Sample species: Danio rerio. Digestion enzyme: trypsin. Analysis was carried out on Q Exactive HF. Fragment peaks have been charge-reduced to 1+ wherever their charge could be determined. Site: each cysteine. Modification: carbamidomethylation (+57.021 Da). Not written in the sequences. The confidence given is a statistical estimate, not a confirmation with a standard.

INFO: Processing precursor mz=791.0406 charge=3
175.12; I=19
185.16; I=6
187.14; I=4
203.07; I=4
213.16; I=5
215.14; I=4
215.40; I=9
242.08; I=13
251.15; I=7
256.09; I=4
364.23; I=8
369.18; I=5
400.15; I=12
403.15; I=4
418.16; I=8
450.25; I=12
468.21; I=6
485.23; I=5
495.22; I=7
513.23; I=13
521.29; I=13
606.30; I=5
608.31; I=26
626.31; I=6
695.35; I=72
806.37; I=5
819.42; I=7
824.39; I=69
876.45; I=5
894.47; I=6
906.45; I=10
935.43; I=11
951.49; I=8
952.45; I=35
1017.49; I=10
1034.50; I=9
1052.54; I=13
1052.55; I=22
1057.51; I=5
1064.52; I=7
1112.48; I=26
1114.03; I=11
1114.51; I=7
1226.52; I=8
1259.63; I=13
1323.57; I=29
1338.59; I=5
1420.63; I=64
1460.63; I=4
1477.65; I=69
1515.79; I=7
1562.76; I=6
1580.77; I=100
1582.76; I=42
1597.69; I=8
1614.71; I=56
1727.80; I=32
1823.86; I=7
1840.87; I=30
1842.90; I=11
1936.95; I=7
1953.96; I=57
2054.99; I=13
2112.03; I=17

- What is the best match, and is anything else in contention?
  {"GSDGTLLLHGPPNCQESSAFQR": 0.99}

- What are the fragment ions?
  175.12 (y1+), 450.25 (y3+), 521.29 (y4+), 608.31 (y5+), 695.35 (y6+), 824.39 (y7+), 952.45 (y8+), 1112.48 (y9+), 1226.52 (y10+), 1323.57 (y11+), 1420.63 (y12+), 1477.65 (y13+), 1614.71 (y14+), 1727.80 (y15+), 1840.87 (y16+), 1953.96 (y17+), 2054.99 (y18+), 2112.03 (y19+), 1114.03 (y20++), 418.16 (b5+), 894.47 (b9+), 951.49 (b10+), 1259.63 (b13+), 806.37 (y7-H2O+), 935.43 (y8-NH3+), 468.21 (y8-NH3++), 1460.63 (y13-NH3+), 1597.69 (y14-NH3+), 1823.86 (y16-NH3+), 242.08 (b3-H2O+), 400.15 (b5-H2O+), 513.23 (b6-H2O+), 626.31 (b7-H2O+), 876.45 (b9-H2O+), 187.14 (int. TL-CO), 203.07 (int. SD), 215.14 (int. TL), 251.15 (int. LH), 364.23 (int. LLH)

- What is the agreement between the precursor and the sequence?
  m/z (calc) = 791.0414; error = -1.0 ppm.

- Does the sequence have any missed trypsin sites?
  The peptide contains none.